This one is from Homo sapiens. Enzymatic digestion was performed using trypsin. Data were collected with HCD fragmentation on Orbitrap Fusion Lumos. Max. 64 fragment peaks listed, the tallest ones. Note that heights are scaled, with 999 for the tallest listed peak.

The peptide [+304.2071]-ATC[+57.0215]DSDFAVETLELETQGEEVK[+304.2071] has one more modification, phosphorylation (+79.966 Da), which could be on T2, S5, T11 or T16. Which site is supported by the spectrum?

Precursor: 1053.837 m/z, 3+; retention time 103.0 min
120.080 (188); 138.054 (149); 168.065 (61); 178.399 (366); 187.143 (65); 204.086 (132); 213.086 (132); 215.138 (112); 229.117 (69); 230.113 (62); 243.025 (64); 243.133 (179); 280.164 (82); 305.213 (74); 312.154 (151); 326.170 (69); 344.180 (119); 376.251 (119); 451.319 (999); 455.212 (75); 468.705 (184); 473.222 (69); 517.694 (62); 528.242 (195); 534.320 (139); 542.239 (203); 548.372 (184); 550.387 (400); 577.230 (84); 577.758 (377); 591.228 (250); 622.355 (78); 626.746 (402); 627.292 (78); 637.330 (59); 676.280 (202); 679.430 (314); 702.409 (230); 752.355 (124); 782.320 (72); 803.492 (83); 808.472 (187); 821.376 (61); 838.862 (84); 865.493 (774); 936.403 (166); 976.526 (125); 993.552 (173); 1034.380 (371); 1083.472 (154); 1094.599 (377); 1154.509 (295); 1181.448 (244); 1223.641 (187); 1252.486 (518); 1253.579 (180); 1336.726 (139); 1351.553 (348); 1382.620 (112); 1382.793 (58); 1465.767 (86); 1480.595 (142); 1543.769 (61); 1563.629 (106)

Site assignment: S5 ([+304.2071]-ATC[+57.0215]DS[+79.9663]DFAVETLELETQGEEVK[+304.2071]). b3 at 637.330 and b4 at 752.355 can be explained by S5 but not by T2. b6 at 1034.380, b8 at 1252.486 and b9 at 1351.553: consistent with S5, not with T11. The evidence from b6 at 1034.380, y7 at 1094.599 and b8 at 1252.486 fits S5 and not T16.

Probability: 99%
Peaks accounted for: imm(F) (120.080), int(TL-CO) (187.143), int(TL) (215.138), int(VE) (229.117), int(TQ) (230.113), int(LE) (243.133), whole tag (305.213), int(ETL-H2O) (326.170), int(ETL) (344.180), b1 (376.251), y1 (451.319), int(ETLE) (473.222), y2 (550.387), b3 (637.330), y3 (679.430), b4 (752.355), y4 (808.472), b5-H3PO4 (821.376), y5 (865.493), b6-H3PO4 (936.403), y6-NH3 (976.526), y6 (993.552), b6 (1034.380), b7-H3PO4 (1083.472), y7 (1094.599), b8-H3PO4 (1154.509), b7 (1181.448), y8 (1223.641), b8 (1252.486), b9-H3PO4 (1253.579), y9 (1336.726), b9 (1351.553), b10-H3PO4 (1382.620), y10 (1465.767), b10 (1480.595), b11-H2O (1563.629)